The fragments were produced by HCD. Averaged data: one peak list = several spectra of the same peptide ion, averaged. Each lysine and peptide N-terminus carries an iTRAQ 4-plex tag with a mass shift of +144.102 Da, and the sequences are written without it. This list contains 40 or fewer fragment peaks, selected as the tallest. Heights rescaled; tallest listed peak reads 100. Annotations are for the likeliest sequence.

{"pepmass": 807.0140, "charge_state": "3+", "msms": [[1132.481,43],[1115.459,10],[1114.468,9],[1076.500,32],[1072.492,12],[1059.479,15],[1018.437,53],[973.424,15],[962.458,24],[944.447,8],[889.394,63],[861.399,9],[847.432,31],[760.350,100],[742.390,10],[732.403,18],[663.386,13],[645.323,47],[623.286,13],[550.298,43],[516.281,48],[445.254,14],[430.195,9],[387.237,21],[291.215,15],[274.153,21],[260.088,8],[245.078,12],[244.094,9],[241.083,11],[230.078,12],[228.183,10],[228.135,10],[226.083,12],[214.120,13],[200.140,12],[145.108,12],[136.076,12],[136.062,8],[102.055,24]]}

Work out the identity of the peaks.
550.298 → y4
663.386 → y5 +L
274.153 → b1 +E
387.237 → b2 +L
516.281 → b3 +E
645.323 → b4 +E
760.350 → b5 +D
889.394 → b6 +E
1018.437 → b7 +E
1132.481 → b8 +N
260.088 → y3-H2O
732.403 → y6-H3PO4
847.432 → y7-H3PO4
962.458 → y8-H3PO4
1076.500 → y9-H3PO4
1114.468 → b8-H2O
1115.459 → b8-NH3
861.399 → a6
200.140 → internal-NL-CO
226.083 → internal-EN-H2O
228.135 → internal-NL
230.078 → internal-ND
244.094 → internal-EN
245.078 → internal-ED
445.254 → internal-KGD
102.055 → imm E
145.108 → cleaved tag

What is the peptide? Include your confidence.
ELEEDEENLNDDS[Phospho]LKGDS
Estimated probability: 99%